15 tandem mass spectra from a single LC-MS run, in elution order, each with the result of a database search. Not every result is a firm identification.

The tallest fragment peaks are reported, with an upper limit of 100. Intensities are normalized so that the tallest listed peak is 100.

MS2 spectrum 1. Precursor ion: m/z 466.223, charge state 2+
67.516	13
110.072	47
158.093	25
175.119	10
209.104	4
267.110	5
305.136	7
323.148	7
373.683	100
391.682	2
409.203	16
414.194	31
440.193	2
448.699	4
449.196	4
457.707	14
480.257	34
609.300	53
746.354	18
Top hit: NAHEAYAR - 90%
Matched intensity: 86% | From protein: 4-hydroxyphenylpyruvate dioxygenase (hpd, Q88HC7) | Organism: Pseudomonas putida | Order not shown by the fragments: A5-A7
Assignments: 175.119 y1; 480.257 y4; 609.300 y5; 746.354 y6; 373.683 y6++; 409.203 y7++; 323.148 b3; 305.136 b3-H2O; 158.093 a2; 457.707 parent-NH3++; 209.104 internal-AH; 267.110 internal-HE; 110.072 immonium H

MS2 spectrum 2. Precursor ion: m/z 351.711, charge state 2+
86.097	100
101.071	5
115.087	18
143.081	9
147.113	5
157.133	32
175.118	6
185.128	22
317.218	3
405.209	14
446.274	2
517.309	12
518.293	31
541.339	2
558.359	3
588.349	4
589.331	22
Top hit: IAINGSK - 80%; anything else - 20%
Assignments: 147.113 y1; 405.209 y4; 518.293 y5; 589.331 y6; 185.128 b2; 157.133 a2; 86.097 immonium L/I

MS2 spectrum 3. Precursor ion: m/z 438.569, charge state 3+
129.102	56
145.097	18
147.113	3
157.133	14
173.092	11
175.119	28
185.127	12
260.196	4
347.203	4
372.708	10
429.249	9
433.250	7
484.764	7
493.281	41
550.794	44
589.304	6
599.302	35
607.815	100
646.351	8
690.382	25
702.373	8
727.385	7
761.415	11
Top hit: VNDQIGLRNER - 98%
Matched intensity: 60% | From protein: Agglutination protein (tolC, Q88EE6) | Organism: Pseudomonas putida | Order not shown by the fragments: G6-E10
Assignments: 175.119 y1; 372.708 y6++; 429.249 y7++; 493.281 y8++; 550.794 y9++; 607.815 y10++; 727.385 y6-NH3; 484.764 y8-NH3++; 599.302 y10-NH3++

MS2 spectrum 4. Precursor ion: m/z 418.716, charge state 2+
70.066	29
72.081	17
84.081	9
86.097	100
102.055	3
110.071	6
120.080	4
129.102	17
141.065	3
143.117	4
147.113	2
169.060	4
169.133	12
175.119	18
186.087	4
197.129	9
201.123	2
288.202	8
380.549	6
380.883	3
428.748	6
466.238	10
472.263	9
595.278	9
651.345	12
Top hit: none found

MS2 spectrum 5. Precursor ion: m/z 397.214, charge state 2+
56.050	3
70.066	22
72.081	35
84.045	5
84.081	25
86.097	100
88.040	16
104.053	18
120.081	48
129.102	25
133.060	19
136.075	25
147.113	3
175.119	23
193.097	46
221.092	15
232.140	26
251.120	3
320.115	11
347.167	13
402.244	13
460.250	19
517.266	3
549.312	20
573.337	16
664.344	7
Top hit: YGIEVGR - 55%; YGLVEGR - 5%; anything else - 40%
Assignments (top candidate): 175.119 y1; 232.140 y2; 460.250 y4; 573.337 y5; 221.092 b2; 193.097 a2; 72.081 immonium V; 84.045 immonium E-H2O; 86.097 immonium L/I; 136.075 immonium Y

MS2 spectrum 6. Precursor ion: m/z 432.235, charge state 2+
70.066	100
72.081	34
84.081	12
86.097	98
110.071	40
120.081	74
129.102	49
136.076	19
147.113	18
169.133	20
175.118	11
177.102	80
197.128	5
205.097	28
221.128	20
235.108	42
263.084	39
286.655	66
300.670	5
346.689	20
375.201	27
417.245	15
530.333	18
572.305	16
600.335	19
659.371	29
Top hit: GFEIIER - 70%; anything else - 30%
Assignments: 175.118 y1; 417.245 y3; 530.333 y4; 659.371 y5; 205.097 b2; 177.102 a2; 86.097 immonium L/I; 120.081 immonium F

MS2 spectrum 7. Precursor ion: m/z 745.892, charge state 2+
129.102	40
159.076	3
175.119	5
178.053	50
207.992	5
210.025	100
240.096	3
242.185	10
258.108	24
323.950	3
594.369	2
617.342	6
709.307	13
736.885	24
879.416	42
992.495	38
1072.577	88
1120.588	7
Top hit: EQLKLGISTWC(cam)R - 99%
Matched intensity: 35% | From protein: ProQ/FinO domain-containing protein (PP_2182, Q88KV7) | Organism: Pseudomonas putida | Order not shown by the fragments: E1-Q2, G6-I7, S8-C11
Assignments: 175.119 y1; 709.307 y5; 879.416 y7; 992.495 y8; 1120.588 y9; 617.342 y10++; 258.108 b2; 240.096 b2-H2O; 736.885 parent-H2O++

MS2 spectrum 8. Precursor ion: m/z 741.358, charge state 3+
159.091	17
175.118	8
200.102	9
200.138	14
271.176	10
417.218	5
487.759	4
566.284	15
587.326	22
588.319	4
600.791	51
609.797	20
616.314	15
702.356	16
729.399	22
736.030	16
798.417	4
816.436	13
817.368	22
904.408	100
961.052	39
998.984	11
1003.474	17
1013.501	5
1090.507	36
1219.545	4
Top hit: unidentified

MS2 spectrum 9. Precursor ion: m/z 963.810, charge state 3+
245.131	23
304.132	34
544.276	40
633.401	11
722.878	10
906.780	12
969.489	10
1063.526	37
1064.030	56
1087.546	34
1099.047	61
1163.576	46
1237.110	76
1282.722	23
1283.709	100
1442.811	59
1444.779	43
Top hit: TAMLFEASTHSAAALAQATDEQREALR - 60%; anything else - 40%
Assignments: 969.489 y18++; 1063.526 y20++; 1099.047 y21++; 1163.576 y22++; 1237.110 y23++; 304.132 b3; 1064.030 y20++ iso1

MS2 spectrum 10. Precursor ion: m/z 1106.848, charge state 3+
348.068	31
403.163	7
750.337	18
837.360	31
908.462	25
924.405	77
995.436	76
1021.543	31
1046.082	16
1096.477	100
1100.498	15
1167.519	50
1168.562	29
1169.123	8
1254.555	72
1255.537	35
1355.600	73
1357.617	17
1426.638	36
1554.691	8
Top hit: none found

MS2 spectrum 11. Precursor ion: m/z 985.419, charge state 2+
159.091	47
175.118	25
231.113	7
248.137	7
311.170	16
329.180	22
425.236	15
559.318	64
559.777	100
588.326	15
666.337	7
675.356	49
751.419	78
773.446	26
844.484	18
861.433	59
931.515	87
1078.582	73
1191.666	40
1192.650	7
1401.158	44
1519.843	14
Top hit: none found

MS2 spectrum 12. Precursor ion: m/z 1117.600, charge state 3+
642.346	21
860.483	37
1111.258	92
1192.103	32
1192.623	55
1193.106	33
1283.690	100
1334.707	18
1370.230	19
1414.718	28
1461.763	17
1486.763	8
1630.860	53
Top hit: no peptide assigned

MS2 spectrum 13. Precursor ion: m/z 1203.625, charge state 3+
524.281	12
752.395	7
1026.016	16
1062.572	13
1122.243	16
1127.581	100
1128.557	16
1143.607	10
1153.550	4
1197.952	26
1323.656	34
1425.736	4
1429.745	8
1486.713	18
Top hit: LDPLGLWQRPAPVDLSINHYGLTNADLDTTFR - 60%; anything else - 40%
Assignments: 524.281 y4; 752.395 y6; 1153.550 y10; 1323.656 y12; 1486.713 y13; 1026.016 y18++; 1127.581 y30+++; 1143.607 b20++; 1062.572 b9-NH3; 1197.952 parent-NH3+++

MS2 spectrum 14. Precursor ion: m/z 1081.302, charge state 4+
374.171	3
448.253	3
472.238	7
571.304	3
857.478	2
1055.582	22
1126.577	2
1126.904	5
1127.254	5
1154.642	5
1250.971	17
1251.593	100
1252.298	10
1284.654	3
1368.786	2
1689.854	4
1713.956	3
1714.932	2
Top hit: no confident match

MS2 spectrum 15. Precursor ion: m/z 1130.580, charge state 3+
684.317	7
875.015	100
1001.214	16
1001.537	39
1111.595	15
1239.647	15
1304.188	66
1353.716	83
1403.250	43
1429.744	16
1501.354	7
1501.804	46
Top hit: GDSEPVVVEQEDEIDPILLRPVDDLELTVR - 60%; anything else - 40%
Assignments: 875.015 y15++; 1239.647 y21++; 1304.188 y22++; 1353.716 y23++; 1403.250 y24++; 684.317 b7

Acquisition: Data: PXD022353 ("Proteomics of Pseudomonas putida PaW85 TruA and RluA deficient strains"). Sampled organism(s): Pseudomonas putida KT2440. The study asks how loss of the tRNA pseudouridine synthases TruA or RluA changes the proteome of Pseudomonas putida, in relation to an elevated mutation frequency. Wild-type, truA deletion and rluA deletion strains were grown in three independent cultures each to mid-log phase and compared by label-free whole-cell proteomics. Conditions of this sample: strain: PaW85 (KT2440 isogenic); material: whole cells; genotype: truA deletion; medium: M9 glucose + casamino acids; time: mid-log phase. The digesting enzyme was trypsin. The peptides were measured on LTQ Orbitrap XL.